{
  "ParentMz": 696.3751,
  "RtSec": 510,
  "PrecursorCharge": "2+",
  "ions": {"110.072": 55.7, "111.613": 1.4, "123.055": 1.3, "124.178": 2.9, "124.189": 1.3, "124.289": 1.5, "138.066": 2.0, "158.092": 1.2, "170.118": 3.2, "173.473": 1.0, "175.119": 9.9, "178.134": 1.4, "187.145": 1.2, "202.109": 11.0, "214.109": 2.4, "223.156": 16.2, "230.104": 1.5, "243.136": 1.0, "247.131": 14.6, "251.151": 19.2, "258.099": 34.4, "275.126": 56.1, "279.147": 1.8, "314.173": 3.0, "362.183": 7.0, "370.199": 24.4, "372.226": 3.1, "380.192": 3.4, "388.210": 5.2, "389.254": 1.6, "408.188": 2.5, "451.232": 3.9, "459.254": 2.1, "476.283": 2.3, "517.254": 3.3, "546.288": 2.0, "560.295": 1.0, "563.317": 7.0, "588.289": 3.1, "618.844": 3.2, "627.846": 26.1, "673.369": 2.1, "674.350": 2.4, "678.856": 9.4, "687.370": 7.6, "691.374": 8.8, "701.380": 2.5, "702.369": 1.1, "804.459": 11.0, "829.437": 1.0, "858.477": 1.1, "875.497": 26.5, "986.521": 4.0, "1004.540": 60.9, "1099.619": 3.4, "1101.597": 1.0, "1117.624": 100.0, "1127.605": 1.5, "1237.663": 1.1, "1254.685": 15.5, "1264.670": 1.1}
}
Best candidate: HHLEALQSSK(+86.04)R [0.90]
Modified residues: hydroxyisobutyrylation on K10
Molecular formula: C59H98N20O19
Monoisotopic mass: 1390.7317 Da
Mass error: +2.8 ppm
Intensity explained: 86%
Backbone bonds with an ion: 10 of 10
Precursor neutral mass: 1390.736 Da
Identified fragments: y9 = 1117.624, y8 = 1004.540, b2 = 275.126, imm(H) = 110.072, y7 = 875.497, y10++ = 627.846, b3-H2O = 370.199, int. HL = 251.151, int. HL-CO = 223.156, y10 = 1254.685, a2 = 247.131, y6 = 804.459, y1 = 175.119, y5 = 691.374, p-H2O++ = 687.370, int. HLE-H2O = 362.183, y4 = 563.317, b3 = 388.210, y8-H2O = 986.521, int. HLEA = 451.232, int. HLE = 380.192, y9-H2O = 1099.619, b4 = 517.254, y10-H2O++ = 618.844, y2-NH3 = 372.226, b5 = 588.289, int. LEA = 314.173, b6 = 701.380, y5-NH3 = 674.350, y3 = 476.283, y3-NH3 = 459.254, y5-H2O = 673.369, y4-NH3 = 546.288, y2 = 389.254, y1-NH3 = 158.092, y7-NH3 = 858.477, y10-NH3 = 1237.663, a5 = 560.295, b7 = 829.437, int. LE = 243.136

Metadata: Taxonomy: Mus musculus. Protease for the digest: trypsin. Peptides were fragmented with HCD and the spectra were recorded on Q Exactive Plus.